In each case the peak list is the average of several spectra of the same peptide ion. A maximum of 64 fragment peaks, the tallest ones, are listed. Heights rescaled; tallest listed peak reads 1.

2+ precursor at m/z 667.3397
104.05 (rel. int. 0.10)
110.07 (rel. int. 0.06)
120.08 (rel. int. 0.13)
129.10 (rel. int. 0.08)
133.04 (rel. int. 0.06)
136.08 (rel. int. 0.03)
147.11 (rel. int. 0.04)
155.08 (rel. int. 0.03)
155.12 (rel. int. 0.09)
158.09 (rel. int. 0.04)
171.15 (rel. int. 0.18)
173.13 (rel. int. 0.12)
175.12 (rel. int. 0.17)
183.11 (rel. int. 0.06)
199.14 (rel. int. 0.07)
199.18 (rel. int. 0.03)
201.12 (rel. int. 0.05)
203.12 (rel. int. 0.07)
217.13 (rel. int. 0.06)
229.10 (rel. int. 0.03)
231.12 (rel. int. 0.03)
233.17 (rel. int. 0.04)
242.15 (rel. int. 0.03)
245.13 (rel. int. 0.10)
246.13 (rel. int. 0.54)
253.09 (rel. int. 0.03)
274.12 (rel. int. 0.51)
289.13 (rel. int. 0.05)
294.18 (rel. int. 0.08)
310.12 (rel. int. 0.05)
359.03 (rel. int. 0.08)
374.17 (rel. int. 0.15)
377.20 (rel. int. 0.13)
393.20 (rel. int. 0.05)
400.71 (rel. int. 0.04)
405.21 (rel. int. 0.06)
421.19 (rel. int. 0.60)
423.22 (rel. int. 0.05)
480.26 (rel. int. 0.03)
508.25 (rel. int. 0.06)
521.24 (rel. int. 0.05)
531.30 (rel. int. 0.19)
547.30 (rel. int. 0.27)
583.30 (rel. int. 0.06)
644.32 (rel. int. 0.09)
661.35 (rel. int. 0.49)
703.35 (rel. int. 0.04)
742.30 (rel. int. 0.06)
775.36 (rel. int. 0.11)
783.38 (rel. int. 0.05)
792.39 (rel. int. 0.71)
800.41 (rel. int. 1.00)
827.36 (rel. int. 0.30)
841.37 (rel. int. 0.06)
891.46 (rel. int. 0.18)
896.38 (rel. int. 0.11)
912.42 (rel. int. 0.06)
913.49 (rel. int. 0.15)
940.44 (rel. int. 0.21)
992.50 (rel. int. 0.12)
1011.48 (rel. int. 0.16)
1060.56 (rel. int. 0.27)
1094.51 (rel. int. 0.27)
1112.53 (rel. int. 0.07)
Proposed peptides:
1. C(+57.02)LFIPGDWLGR	firm, 99%
Modifications: carbamidomethylation on C1 | Molecular formula: C62H92N16O15S | Monoisotopic mass: 1332.6649 Da
Fragment matches: 800.41: y7 | 421.19: b3 | 246.13: a2 | 274.12: b2 | 1060.56: y9 | 531.30: y4 | 175.12: y1 | 913.49: y8 | 120.08: immonium F | 133.04: a1 | 393.20: a3 | 783.38: y7-NH3 | 400.71: y7^2 | 158.09: y1-NH3 | 703.35: y6 | 155.08: int. PG

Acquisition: Origin (species): Escherichia coli. The fragmentation method was HCD.